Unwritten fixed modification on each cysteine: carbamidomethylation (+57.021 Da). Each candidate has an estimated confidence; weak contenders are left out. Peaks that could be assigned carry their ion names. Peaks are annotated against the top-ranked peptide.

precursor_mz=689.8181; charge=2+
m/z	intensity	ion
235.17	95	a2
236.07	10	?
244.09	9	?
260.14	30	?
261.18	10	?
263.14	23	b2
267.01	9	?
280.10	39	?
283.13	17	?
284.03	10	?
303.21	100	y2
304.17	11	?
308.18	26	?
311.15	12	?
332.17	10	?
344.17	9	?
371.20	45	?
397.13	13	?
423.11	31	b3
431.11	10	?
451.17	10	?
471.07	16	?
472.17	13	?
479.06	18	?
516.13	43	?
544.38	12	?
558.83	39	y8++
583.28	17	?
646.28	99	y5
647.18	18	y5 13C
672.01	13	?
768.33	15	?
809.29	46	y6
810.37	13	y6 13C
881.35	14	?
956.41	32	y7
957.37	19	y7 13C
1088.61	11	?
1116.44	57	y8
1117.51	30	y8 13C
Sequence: YVCFYPMDKR
Estimated probability: 99%
Competing matches: none found
Molecular formula: C63H91N15O16S2 | Precursor error: +0.5 ppm | Bonds covered: 5 of 9 | Measured neutral mass: 1377.622 Da | Order not fixed by the main ion series: Y1-V2, P6-D8, K9-R10

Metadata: Sample organism: Bacillus subtilis subsp. subtilis NCIB 3610 = ATCC 6051 = DSM 10. The sample: strain: NCIB 3610; material: pellicle biofilm cells; time: 32 h. The sample was digested using trypsin. For these spectra the fragmentation method was HCD. Low-resolution MS/MS; allow 0.5 m/z on fragment masses.